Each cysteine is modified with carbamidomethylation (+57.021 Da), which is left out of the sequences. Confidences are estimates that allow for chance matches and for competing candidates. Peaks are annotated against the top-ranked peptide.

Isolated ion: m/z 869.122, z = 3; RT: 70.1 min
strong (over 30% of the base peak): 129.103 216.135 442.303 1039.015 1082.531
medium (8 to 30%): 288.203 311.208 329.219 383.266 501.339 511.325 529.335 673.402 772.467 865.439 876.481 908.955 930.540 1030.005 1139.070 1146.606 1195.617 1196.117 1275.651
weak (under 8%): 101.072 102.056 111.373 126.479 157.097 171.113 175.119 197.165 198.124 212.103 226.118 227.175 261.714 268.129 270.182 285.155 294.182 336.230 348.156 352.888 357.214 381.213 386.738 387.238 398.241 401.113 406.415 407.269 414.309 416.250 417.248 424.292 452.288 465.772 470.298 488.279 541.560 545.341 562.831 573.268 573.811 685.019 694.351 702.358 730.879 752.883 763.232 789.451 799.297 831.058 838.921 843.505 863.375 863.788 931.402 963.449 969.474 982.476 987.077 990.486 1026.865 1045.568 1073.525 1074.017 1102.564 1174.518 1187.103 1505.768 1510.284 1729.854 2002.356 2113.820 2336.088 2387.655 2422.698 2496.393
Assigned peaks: y1+ +R 175.119 | y2+ +L 288.203 | y3+ +E 417.248 | y4+ +K 545.341 | y5+ +Q 673.402 | y6+ +V 772.467 | y6++ 386.738 | y7+ +A 843.505 | y8+ +S 930.540 | y8++ 465.772 | y9+ +D 1045.568 | y10+ +T 1146.606 | y10++ 573.811 | y11+ +E 1275.651 | y12++ +Q 702.358 | y13++ +T 752.883 | y15++ +PQ 865.439 | y16++ +S 908.955 | y17++ +Y 990.486 | y18++ +P 1039.015 | y19++ +S 1082.531 | y20++ +L 1139.070 | y21++ +L 1195.617 | b2+ +SK 216.135 | b3+ +L 329.219 | b4+ +L 442.303 | b5+ +S 529.335 | b7+ +PY 789.451 | b8+ +S 876.481 | y18-H2O++ 1030.005 | y19-H2O++ 1073.525 | y19-NH3++ 1074.017 | y21-NH3++ 1187.103 | b2-H2O+ 198.124 | b3-H2O+ 311.208 | b4-H2O+ 424.292 | b5-H2O+ 511.325 | a4+ 414.309 | a5+ 501.339 | int(AV) 171.113 | int(PQ) 226.118 | int(LL) 227.175 | int(SPY) 348.156 | int(PYSPQ) 573.268 | imm(Q) 101.072 | imm(E) 102.056 | y21++ isotope 1196.117
Potential peptides:
1. SKLLSPYSPQTQETDSAVQKELR (prob. 99%)
Chemical formula: C112H185N31O40; Monoisotopic mass: 2604.3395 Da; Matched intensity: 77%; Bonds covered: 20 of 22; Protein match: Disco-interacting protein 2 homolog B (DIP2B, Q9P265); Protein's organism: Homo sapiens; Neutral mass: 2604.344 Da; Order taken from the database: S1-K2, P9-Q10

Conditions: The sample material stems from Homo sapiens. The sample: strain: K562; material: cytoplasmic fraction; extract: total protein; method: nanoLC-MS/MS Q Exactive Plus, data-dependent. The proteins underwent trypsin digestion. Fragmentation type: HCD.